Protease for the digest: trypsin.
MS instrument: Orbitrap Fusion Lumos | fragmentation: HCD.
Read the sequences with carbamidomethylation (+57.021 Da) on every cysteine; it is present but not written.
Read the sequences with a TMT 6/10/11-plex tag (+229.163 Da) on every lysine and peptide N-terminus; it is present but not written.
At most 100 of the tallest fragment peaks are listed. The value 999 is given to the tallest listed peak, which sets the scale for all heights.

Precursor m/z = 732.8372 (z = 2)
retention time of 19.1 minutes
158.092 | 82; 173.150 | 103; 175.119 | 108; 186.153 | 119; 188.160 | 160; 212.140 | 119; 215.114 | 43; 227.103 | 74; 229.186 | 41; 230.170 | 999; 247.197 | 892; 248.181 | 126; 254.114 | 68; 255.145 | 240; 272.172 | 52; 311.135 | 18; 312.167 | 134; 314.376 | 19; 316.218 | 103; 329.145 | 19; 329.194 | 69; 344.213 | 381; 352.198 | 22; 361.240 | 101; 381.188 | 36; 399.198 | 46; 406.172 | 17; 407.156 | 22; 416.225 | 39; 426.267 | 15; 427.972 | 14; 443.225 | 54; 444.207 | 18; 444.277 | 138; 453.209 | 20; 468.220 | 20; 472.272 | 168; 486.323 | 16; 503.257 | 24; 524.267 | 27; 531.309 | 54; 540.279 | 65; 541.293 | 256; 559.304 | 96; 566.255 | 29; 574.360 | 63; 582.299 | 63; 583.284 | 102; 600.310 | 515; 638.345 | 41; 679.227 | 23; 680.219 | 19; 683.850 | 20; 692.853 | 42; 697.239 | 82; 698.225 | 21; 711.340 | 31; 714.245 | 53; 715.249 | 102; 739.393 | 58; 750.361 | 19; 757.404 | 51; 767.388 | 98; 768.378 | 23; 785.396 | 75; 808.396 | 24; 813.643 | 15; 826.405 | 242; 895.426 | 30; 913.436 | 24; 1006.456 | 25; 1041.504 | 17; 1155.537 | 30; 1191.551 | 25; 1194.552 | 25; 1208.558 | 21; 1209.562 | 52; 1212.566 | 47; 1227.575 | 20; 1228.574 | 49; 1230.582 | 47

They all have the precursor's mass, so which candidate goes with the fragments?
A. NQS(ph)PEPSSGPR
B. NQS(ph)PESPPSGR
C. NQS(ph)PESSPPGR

Pick A, NQS(ph)PEPSSGPR.

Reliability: confident
Interpreted peaks: 158.09 (y1-NH3+) | 175.12 (y1+) | 227.10 (int(PE)) | 230.17 (tag ion) | 255.15 (y2-NH3+) | 272.17 (y2+) | 312.17 (y3-NH3+) | 316.22 (a1+) | 329.15 (int(PSSG)) | 329.19 (y3+) | 344.21 (b1+) | 399.20 (y4-NH3+) | 416.23 (y4+) | 444.28 (a2+) | 472.27 (b2+) | 503.26 (y5+) | 541.29 (b3-H3PO4+) | 582.30 (y6-H2O+) | 583.28 (y6-NH3+) | 600.31 (y6+) | 638.35 (b4-H3PO4+) | 683.85 (p-H3PO4++) | 711.34 (y7-H2O+) | 767.39 (b5-H3PO4+) | 808.40 (y8-H2O+) | 826.41 (y8+) | 895.43 (y9-H3PO4+)